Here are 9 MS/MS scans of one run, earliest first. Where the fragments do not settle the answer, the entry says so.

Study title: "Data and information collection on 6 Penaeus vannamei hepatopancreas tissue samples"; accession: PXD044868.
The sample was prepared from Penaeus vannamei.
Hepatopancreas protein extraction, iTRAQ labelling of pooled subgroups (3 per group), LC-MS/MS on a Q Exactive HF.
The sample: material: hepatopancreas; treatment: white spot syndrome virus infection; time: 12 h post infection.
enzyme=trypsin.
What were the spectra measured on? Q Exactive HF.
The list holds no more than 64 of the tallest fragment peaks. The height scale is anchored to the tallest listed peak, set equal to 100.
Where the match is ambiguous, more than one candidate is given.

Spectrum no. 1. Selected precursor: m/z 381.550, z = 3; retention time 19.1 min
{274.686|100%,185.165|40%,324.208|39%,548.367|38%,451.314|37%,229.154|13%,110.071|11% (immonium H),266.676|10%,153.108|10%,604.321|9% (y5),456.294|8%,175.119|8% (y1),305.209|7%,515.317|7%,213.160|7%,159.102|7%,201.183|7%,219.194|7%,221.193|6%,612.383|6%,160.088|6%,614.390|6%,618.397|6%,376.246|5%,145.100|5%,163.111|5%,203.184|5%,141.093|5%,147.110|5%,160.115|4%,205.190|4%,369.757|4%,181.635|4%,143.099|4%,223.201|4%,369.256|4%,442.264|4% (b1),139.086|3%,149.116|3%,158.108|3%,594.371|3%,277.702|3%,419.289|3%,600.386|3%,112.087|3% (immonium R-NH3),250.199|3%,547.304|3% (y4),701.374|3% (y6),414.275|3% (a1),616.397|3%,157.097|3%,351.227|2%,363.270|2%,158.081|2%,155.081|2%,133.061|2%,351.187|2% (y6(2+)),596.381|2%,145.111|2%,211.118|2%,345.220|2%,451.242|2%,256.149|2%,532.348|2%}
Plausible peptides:
#1 [+304.2054]-HPGPFQR | probable

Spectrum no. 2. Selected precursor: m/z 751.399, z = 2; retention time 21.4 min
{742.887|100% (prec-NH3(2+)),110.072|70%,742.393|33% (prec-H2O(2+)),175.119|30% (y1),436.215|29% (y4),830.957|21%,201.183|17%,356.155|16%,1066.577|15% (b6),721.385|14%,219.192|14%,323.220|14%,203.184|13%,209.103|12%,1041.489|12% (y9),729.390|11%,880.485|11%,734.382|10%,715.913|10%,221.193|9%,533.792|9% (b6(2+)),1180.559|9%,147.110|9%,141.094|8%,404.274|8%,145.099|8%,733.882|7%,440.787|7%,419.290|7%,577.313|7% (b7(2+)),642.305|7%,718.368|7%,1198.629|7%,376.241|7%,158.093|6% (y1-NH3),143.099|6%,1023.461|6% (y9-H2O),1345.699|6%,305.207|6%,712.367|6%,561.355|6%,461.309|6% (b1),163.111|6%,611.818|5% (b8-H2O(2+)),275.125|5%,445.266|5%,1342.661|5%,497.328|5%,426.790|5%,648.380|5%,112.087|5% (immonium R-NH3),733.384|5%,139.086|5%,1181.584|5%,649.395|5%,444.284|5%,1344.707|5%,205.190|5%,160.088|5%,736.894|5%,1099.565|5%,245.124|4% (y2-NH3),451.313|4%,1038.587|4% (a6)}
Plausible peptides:
#1 [+304.2054]-REVTFESSSR | probable

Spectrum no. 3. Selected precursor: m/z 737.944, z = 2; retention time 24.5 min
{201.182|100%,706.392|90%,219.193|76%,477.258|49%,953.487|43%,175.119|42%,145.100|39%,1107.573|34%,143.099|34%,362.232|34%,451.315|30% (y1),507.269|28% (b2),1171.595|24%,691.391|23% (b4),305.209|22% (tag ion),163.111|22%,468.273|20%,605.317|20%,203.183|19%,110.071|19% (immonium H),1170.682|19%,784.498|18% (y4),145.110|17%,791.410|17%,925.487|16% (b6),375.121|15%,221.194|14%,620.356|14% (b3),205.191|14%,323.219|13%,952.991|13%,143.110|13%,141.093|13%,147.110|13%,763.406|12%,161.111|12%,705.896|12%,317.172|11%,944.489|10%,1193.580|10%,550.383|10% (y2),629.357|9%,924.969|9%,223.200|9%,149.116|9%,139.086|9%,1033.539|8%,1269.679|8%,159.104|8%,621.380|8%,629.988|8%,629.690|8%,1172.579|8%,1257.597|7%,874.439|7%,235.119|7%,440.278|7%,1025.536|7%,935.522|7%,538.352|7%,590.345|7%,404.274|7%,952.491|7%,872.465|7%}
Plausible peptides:
#1 [+304.2054]-SDIAPHVK[+304.2054] | probable

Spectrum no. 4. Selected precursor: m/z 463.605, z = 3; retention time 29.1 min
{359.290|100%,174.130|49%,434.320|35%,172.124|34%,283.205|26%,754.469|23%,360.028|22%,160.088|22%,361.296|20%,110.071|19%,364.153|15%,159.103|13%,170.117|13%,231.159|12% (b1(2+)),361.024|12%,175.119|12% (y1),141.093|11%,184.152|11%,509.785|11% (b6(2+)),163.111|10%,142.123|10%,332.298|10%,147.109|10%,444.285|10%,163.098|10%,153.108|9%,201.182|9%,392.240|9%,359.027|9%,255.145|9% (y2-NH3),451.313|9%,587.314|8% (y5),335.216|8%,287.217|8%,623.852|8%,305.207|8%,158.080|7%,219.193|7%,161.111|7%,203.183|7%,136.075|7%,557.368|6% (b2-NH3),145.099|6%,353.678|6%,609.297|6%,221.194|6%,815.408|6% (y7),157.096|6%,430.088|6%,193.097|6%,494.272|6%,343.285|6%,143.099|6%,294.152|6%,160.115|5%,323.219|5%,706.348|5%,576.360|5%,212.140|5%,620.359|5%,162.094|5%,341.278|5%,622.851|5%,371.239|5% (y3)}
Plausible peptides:
#1 [+304.2054]-RIPMSEVPR | probable

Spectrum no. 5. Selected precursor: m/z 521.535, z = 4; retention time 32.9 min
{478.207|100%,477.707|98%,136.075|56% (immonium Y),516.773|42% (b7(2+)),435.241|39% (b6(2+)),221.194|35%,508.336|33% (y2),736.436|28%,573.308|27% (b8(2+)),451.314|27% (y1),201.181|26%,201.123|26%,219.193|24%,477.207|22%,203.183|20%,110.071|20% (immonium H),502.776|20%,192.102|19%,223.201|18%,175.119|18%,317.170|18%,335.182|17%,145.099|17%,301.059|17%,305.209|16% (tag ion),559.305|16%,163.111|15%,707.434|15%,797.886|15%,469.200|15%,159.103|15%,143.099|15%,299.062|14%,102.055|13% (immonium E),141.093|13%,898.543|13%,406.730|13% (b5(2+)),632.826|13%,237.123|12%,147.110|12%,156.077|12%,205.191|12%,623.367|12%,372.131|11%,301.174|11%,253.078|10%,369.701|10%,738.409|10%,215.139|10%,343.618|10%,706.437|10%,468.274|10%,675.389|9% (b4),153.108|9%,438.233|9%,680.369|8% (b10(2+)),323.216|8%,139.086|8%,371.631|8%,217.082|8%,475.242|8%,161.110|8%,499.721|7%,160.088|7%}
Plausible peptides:
#1 [+304.2054]-DAIAHGYIVDSEGK[+304.2054] | secure

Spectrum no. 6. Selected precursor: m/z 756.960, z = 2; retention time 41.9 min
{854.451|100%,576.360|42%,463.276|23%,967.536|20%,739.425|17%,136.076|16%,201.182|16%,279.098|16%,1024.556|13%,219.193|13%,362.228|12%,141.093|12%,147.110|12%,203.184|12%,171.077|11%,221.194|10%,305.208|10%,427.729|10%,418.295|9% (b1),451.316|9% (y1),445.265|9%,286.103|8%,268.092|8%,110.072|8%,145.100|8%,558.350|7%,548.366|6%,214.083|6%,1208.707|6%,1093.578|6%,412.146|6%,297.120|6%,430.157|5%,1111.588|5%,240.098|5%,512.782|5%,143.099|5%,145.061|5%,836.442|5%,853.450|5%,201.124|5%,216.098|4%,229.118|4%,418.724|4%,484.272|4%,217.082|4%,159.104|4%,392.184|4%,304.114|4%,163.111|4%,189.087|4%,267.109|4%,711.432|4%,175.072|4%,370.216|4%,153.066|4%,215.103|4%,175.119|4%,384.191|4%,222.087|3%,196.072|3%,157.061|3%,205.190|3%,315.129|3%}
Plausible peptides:
#1 [+304.2054]-LSSVLEEK[+304.2054] | uncertain

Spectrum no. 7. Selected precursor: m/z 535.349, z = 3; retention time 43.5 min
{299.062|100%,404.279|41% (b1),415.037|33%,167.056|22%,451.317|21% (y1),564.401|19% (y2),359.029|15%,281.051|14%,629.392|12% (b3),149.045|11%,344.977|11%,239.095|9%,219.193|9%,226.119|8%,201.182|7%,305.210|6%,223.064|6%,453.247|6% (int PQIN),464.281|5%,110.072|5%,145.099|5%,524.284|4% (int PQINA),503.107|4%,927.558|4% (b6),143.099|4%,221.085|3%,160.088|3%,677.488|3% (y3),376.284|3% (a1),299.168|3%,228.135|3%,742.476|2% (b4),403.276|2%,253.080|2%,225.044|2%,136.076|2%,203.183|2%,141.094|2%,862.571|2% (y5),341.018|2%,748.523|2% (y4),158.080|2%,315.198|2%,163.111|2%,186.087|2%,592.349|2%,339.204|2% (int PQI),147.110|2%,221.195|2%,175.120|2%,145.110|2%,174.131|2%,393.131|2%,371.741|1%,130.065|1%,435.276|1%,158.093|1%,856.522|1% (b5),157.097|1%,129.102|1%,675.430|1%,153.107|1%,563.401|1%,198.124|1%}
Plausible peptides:
#1 [+304.2054]-VPQINAIIK[+304.2054] | secure

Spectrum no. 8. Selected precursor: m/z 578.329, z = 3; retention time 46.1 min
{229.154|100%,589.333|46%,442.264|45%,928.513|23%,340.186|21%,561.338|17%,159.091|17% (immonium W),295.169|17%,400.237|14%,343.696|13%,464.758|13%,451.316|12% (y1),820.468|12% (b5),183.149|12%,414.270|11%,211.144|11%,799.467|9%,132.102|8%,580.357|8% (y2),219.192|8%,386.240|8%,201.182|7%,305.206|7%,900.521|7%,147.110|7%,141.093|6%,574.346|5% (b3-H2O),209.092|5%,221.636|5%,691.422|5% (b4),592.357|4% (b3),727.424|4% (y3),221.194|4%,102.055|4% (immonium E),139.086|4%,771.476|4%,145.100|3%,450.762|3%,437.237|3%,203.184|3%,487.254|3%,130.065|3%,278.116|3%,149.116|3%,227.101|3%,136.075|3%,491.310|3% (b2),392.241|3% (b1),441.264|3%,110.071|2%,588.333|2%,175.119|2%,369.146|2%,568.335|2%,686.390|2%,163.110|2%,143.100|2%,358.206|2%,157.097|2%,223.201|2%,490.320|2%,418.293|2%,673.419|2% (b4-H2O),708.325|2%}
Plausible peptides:
#1 [+304.2054]-SVTVEWFEK[+304.2054] | probable

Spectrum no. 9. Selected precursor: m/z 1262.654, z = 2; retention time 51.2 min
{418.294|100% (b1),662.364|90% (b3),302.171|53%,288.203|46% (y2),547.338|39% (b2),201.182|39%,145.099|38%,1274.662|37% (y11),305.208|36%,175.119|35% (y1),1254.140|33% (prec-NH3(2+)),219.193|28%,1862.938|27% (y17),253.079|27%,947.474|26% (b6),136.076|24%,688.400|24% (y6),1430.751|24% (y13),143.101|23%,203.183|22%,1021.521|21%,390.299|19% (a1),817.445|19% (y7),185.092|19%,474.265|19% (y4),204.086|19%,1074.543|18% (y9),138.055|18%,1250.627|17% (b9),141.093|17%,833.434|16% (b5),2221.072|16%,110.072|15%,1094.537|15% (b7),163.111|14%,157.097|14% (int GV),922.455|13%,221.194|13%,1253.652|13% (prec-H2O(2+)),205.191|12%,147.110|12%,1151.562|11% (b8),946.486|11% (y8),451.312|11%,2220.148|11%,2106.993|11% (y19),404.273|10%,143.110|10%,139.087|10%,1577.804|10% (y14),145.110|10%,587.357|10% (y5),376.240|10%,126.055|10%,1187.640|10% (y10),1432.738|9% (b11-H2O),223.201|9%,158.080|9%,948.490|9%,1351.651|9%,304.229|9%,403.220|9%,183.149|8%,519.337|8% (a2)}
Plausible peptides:
#1 [+304.2054]-IEDGNNFGVSIQEETLGEIR | probable